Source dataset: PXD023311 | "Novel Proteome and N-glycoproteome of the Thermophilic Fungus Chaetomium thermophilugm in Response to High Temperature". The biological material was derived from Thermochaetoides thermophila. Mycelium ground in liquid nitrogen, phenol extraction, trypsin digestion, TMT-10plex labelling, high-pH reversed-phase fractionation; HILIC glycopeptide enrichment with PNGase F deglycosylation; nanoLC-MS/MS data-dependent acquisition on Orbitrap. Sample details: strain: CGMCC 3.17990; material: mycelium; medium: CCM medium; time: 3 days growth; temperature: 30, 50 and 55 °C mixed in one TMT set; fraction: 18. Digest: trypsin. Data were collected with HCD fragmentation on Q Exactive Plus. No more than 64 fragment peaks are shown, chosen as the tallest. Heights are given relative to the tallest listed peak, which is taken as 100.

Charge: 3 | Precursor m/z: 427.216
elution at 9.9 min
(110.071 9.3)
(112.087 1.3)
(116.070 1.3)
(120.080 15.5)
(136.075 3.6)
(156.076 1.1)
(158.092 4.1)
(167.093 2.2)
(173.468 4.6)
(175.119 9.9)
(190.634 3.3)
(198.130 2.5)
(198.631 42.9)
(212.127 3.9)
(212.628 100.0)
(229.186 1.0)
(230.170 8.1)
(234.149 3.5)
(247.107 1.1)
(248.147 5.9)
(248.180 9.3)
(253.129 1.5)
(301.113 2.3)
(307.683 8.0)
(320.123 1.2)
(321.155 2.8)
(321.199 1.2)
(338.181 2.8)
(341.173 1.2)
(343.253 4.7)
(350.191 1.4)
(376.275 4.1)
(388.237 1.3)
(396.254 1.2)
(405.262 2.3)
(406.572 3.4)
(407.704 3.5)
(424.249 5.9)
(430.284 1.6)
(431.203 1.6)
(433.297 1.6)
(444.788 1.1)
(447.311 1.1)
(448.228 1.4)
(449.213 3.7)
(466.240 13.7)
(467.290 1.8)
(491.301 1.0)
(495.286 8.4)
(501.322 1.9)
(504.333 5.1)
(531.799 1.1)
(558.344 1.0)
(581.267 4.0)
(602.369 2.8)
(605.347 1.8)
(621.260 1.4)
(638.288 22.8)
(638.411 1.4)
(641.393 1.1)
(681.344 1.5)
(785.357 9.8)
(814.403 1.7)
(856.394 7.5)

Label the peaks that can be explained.
175.119 -> y1; 338.181 -> y2; 466.240 -> y3; 581.267 -> y4; 638.288 -> y5; 785.357 -> y6; 856.394 -> y7; 424.249 -> b1; 212.628 -> b1++; 495.286 -> b2; 248.147 -> b2++; 350.191 -> b4++; 814.403 -> b5; 407.704 -> b5++; 158.092 -> y1-NH3; 321.155 -> y2-NH3; 448.228 -> y3-H2O; 449.213 -> y3-NH3; 621.260 -> y5-NH3; 396.254 -> a1; 467.290 -> a2; 301.113 -> internal-GDQ; 320.123 -> internal-FGD; 110.071 -> Imm-H; 112.087 -> Imm-R-NH3; 120.080 -> Imm-F; 136.075 -> Imm-Y; 230.170 -> intact tag

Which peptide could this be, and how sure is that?
[+229.1629]-H[+57.0215]AFGDQYR
Reliability: 90%

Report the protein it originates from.
Isocitrate dehydrogenase [NADP] (CTHT_0046180, G0S9K2, Chaetomium thermophilum), residues 202 to 209.

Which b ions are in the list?
b1, b2, b4 and b5.

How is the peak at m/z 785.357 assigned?
m/z 785.357, ion y6, the last 6 residues (FGDQYR), charge 1+.

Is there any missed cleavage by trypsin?
No, none.